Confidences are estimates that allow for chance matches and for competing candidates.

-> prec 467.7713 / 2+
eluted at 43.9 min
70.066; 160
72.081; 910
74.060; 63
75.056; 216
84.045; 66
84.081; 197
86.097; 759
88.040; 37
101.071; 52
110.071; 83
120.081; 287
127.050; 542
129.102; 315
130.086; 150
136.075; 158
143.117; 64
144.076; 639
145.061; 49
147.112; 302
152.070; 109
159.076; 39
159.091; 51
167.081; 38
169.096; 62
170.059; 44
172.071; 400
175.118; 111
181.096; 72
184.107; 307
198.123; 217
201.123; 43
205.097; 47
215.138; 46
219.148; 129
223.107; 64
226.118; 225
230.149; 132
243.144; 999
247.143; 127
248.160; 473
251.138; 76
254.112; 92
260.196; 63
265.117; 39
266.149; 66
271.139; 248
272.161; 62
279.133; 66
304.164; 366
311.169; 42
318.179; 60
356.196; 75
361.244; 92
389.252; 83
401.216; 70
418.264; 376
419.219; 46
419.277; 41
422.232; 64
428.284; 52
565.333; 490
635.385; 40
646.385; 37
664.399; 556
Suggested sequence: [+57.0215]-NVVFGLTK
Assignment confidence: 0.85
Other possibilities: anything else - 0.15
Elemental formula: C43H71N11O12
Monoisotopic mass: 933.5284 Da
Mass error: -0.3 ppm
Intensity explained: 70%
Cleavages seen: 7 of 7
Protein match: 40S ribosomal protein S18 (PHATRDRAFT_30486, B7GB86)
Protein positions: 27-34
Protein's organism: Phaeodactylum tricornutum
Precursor neutral mass: 933.528 Da
Peak assignments:
- 72.081: immonium V
- 74.060: immonium T
- 84.081: immonium K-NH3
- 86.097: immonium L/I
- 120.081: immonium F
- 129.102: y_1-H2O
- 130.086: y_1-NH3
- 144.076: a_1
- 147.112: y_1
- 172.071: b_1
- 201.123: y_4-NH3^2
- 205.097: int(FG)
- 215.138: int(LT)
- 219.148: int(VF-CO)
- 230.149: y_2-H2O
- 243.144: a_2
- 247.143: int(VF)
- 248.160: y_2
- 254.112: b_2-NH3
- 271.139: b_2
- 272.161: int(GLT)
- 304.164: int(VFG)
- 318.179: int(FGL)
- 361.244: y_3
- 418.264: y_4
- 565.333: y_5
- 646.385: y_6-H2O
- 664.399: y_6

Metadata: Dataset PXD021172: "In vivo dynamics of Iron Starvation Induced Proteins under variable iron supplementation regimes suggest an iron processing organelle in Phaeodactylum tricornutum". Organism of origin: Phaeodactylum tricornutum. Experimental condition: material: cells. Proteins were digested with trypsin. Spectra from Q Exactive Plus.